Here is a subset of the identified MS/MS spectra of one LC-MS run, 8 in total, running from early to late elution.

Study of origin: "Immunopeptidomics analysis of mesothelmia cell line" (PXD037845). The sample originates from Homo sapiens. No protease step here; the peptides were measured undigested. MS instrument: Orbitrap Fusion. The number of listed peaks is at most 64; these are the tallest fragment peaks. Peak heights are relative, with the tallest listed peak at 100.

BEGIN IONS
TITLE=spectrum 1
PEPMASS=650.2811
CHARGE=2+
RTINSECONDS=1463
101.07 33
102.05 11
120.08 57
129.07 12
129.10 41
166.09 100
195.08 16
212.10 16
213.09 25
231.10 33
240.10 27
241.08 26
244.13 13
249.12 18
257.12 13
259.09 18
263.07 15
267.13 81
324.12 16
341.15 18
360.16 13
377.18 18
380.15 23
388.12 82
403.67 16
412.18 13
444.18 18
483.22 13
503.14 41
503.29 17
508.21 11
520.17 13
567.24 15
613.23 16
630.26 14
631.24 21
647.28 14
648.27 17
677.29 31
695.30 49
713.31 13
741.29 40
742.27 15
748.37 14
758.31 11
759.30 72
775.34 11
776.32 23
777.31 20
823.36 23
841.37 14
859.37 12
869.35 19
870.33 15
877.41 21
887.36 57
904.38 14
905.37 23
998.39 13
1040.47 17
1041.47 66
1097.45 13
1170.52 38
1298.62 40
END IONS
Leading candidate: EEM(+15.99)DKQQQTF (99%)
Monoisotopic mass: 1298.5449 Da | Share of listed intensity explained: 56% | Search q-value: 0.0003 | Protein's organism: Homo sapiens
Peak identities: y1 +F = 166.09; y2 +T = 267.13; y8 = 1041.47; y9 +E = 1170.52; b2 +EE = 259.09; b6 = 777.31; b7 +Q = 905.37; y2-H2O = 249.12; y3-H2O = 377.18; y7-NH3 = 877.41; b2-H2O = 241.08; b3-H2O = 388.12; b4-H2O = 503.14; b5-H2O = 631.24; b6-CH4SO = 713.31; b6-H2O = 759.30; b6-H2O^2 = 380.15; b7-CH4SO = 841.37; b7-H2O = 887.36; b7-H2O^2 = 444.18; b8-H2O^2 = 508.21; a1 = 102.05; a2 = 231.10; internal DK = 244.13; internal QQ = 257.12; internal M(+15.99)D = 263.07; imm. F = 120.08

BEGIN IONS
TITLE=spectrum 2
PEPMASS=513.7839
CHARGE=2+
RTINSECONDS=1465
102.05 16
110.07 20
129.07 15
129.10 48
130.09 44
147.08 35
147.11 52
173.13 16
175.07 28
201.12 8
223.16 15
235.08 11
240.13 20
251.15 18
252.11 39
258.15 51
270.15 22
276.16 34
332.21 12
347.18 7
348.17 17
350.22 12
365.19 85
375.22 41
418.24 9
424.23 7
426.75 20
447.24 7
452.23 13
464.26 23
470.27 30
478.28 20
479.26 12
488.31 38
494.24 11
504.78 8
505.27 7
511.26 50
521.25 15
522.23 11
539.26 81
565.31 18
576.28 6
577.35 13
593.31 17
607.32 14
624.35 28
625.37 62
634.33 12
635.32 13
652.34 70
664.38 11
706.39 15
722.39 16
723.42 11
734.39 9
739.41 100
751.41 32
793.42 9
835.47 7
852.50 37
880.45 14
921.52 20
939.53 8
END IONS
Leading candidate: SSLNHIVEK (99%)
Monoisotopic mass: 1025.5506 Da | Share of listed intensity explained: 87% | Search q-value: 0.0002 | Protein's organism: Homo sapiens
Peak identities: y1 +K = 147.11; y2 +E = 276.16; y3 +V = 375.22; y4 +I = 488.31; y5 +H = 625.37; y6 +N = 739.41; y7 +L = 852.50; y7^2 = 426.75; y8 +S = 939.53; y8^2 = 470.27; b2 +SS = 175.07; b5 +LNH = 539.26; b6 +I = 652.34; b7 +V = 751.41; b8 +E = 880.45; y1-H2O = 129.10; y1-NH3 = 130.09; y2-H2O = 258.15; y6-NH3 = 722.39; y7-NH3 = 835.47; y7-NH3^2 = 418.24; y8-H2O = 921.52; b3-H2O = 270.15; b5-H2O = 521.25; b5-NH3 = 522.23; b6-H2O = 634.33; b6-NH3 = 635.32; b7-NH3 = 734.39; a2 = 147.08; a5 = 511.26; a6 = 624.35; a7 = 723.42; prec-H2O^2 = 504.78; prec-NH3^2 = 505.27; internal SL-CO = 173.13; internal SL = 201.12; internal HI-CO = 223.16; internal HI = 251.15; internal NH = 252.11; internal HIV = 350.22; internal LNH = 365.19; internal SLNH = 452.23; internal NHIV = 464.26; internal LNHI = 478.28; internal HIVE = 479.26; imm. E = 102.05; imm. H = 110.07

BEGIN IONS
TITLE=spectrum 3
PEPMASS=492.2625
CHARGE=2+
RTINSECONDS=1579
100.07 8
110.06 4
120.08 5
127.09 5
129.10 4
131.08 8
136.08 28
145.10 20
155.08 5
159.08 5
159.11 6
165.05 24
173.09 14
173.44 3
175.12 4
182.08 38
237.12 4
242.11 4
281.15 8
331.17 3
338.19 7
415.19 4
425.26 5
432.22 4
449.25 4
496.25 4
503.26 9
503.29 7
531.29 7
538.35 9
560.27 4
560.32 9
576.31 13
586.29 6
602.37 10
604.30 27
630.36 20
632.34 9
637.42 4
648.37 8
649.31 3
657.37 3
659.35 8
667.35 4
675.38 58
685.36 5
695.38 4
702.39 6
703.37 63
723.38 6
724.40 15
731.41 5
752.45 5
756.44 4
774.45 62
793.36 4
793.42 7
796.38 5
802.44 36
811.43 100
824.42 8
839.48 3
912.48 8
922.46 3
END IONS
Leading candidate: ATSSRTVVY (99%)
Monoisotopic mass: 982.5084 Da | Share of listed intensity explained: 67% | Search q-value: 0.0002 | Protein's organism: Homo sapiens
Peak identities: y1 +Y = 182.08; y2 +V = 281.15; y6 = 724.40; y7 +S = 811.43; y8 +T = 912.48; b2 +AT = 173.09; b5 +SSR = 503.26; b6 +T = 604.30; b7 +V = 703.37; b8 +V = 802.44; y7-H2O = 793.42; b2-H2O = 155.08; b3-H2O = 242.11; b6-H2O = 586.29; b7-H2O = 685.36; a2 = 145.10; a6 = 576.31; a7 = 675.38; a8 = 774.45; internal SSR = 331.17; internal TSSR = 432.22; imm. Y = 136.08

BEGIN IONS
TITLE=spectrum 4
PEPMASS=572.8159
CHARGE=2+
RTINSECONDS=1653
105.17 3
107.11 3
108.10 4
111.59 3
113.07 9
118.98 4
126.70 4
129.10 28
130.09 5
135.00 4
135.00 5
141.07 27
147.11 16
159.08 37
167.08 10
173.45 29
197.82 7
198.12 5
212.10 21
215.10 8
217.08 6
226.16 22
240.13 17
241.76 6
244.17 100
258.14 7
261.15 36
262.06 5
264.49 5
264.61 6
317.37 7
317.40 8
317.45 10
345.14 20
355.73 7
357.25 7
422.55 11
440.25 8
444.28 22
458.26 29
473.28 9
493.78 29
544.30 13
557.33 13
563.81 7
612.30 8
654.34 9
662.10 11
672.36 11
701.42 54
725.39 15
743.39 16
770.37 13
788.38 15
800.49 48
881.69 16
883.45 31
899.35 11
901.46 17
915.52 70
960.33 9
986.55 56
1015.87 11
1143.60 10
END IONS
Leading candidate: GTADVEKSLPK (99%)
Monoisotopic mass: 1143.6136 Da | Share of listed intensity explained: 67% | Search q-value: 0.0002 | Protein's organism: Homo sapiens
Peak identities: y1 +K = 147.11; y2 +P = 244.17; y3 +L = 357.25; y4 +S = 444.28; y6 +EK = 701.42; y7 +V = 800.49; y8 +D = 915.52; y8^2 = 458.26; y9 +A = 986.55; y9^2 = 493.78; y10^2 +T = 544.30; b2 +GT = 159.08; b4 +AD = 345.14; b8 = 788.38; b9 +L = 901.46; y1-H2O = 129.10; y1-NH3 = 130.09; y2-H2O = 226.16; b2-H2O = 141.07; b3-H2O = 212.10; b8-H2O = 770.37; b9-H2O = 883.45; prec-H2O^2 = 563.81; internal DV = 215.10; internal EK-H2O = 240.13; internal EK = 258.14

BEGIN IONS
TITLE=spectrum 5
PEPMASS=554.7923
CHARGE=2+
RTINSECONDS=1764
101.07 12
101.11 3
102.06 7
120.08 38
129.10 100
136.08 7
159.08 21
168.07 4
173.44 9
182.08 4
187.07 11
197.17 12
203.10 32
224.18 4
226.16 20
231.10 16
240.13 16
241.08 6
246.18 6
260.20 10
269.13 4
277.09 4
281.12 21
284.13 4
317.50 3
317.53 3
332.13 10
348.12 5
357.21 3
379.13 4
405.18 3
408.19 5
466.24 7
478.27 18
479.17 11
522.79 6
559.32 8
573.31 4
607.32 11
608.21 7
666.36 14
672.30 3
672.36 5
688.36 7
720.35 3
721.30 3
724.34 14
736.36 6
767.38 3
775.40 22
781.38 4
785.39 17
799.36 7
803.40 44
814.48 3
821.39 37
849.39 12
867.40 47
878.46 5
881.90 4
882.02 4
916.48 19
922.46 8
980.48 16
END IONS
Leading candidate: KIMEAM(+15.99)EKL (90%)
Monoisotopic mass: 1107.5668 Da | Share of listed intensity explained: 25% | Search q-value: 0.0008 | Protein's organism: Homo sapiens
Peak identities: y2 +KL = 260.20; y5 +AM(+15.99)E = 607.32; y6 +E = 736.36; y7 +M = 867.40; y8 +I = 980.48; b5 = 573.31; b6 +M(+15.99) = 720.35; b7 +E = 849.39; y6-CH4SO = 672.36; y7-CH4SO = 803.40; b2-H2O = 224.18; b7-CH4SO = 785.39; a1 = 101.11; prec-CH4SO^2 = 522.79; imm. E = 102.06
Another precursor seems to contribute: GEFSEANQKV/2 at m/z 554.77, with b2 = 187.07; y2 = 246.18; y5 = 559.32; y6 = 688.36; y7 = 775.40; y8 = 922.46

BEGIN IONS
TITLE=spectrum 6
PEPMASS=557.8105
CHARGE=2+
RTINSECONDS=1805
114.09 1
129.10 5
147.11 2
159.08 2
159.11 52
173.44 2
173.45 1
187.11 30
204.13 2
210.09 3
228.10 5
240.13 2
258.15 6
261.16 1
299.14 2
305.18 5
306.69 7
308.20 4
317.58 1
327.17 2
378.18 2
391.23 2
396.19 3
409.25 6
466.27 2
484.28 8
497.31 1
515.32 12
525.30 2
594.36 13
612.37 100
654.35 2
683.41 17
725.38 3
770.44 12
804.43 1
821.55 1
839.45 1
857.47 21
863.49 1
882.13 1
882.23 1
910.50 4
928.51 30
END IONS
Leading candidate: SVASSAPPLTGK (99%)
Monoisotopic mass: 1113.6030 Da | Share of listed intensity explained: 88% | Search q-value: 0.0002 | Protein's organism: Homo sapiens
Peak identities: y1 +K = 147.11; y2 +G = 204.13; y3 +T = 305.18; y5 +PL = 515.32; y6 +P = 612.37; y6^2 = 306.69; y7 +A = 683.41; y8 +S = 770.44; y9 +S = 857.47; y10 +A = 928.51; b2 +SV = 187.11; b3 +A = 258.15; y1-H2O = 129.10; y5-H2O = 497.31; y6-H2O = 594.36; y10-H2O = 910.50; b3-H2O = 240.13; b4-H2O = 327.17; a2 = 159.11; internal AS = 159.08; internal PPL = 308.20; internal PPLT = 409.25; internal PPLTG = 466.27

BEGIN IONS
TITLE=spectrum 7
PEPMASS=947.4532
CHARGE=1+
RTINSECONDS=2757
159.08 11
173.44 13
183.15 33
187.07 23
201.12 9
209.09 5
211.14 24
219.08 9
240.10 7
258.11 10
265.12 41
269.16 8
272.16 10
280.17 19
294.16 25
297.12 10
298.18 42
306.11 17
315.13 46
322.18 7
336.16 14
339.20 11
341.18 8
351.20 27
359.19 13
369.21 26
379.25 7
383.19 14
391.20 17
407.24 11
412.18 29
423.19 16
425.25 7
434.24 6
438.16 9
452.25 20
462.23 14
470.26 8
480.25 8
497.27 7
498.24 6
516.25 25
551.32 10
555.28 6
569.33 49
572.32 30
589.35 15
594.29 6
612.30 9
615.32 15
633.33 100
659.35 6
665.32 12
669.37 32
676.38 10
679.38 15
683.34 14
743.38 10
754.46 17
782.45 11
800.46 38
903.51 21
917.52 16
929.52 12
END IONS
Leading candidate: GEQPLSAM(+15.99)V (99%)
Monoisotopic mass: 946.4430 Da | Share of listed intensity explained: 50% | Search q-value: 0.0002 | Protein's organism: Homo sapiens
Peak identities: y2 +M(+15.99)V = 265.12; y3 +A = 336.16; y4 +S = 423.19; y6 +PL = 633.33; b2 +GE = 187.07; b3 +Q = 315.13; b4 +P = 412.18; b6 +LS = 612.30; b7 +A = 683.34; y2-CH4SO = 201.12; y3-CH4SO = 272.16; y4-CH4SO = 359.19; y6-CH4SO = 569.33; y6-H2O = 615.32; y7-H2O = 743.38; b6-H2O = 594.29; b7-H2O = 665.32; a2 = 159.08; internal PLS-H2O = 280.17; internal PLS = 298.18; internal SAM(+15.99) = 306.11; internal QPL = 339.20; internal PLSA = 369.21; internal PLSAM(+15.99) = 516.25

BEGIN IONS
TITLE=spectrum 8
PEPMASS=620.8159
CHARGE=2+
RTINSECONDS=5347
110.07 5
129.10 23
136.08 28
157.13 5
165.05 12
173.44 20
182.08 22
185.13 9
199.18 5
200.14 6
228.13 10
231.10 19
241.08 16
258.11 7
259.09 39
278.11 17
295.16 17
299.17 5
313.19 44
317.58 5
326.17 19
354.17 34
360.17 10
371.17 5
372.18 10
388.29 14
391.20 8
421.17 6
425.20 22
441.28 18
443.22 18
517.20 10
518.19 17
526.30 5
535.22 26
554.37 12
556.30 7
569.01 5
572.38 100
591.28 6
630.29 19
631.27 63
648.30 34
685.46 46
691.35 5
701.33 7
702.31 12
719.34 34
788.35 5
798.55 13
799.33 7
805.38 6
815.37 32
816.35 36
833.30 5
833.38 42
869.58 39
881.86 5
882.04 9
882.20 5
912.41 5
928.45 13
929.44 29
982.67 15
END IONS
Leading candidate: QEYNLANIIY (99%)
Monoisotopic mass: 1239.6136 Da | Share of listed intensity explained: 47% | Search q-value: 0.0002 | Protein's organism: Homo sapiens
Peak identities: y1 +Y = 182.08; y2 +I = 295.16; b2 +QE = 258.11; b3 +Y = 421.17; b4 +N = 535.22; b5 +L = 648.30; b6 +A = 719.34; b7 +N = 833.38; b2-NH3 = 241.08; b4-H2O = 517.20; b4-NH3 = 518.19; b5-H2O = 630.29; b5-NH3 = 631.27; b6-H2O = 701.33; b6-NH3 = 702.31; b7-H2O = 815.37; b7-NH3 = 816.35; b8-H2O = 928.45; b8-NH3 = 929.44; a7 = 805.38; internal LA-CO = 157.13; internal LA = 185.13; internal NL-CO = 200.14; internal NL = 228.13; internal YN = 278.11; internal NLA = 299.17; internal YNL = 391.20; imm. Y = 136.08
Another precursor seems to contribute: EEIAIIPSKKL/2 at m/z 620.88, with b2 = 259.09; b3 = 372.18; y3 = 388.29; b4 = 443.22; b5 = 556.30; y5 = 572.38; y6 = 685.46; y7 = 798.55; y8 = 869.58; y9 = 982.67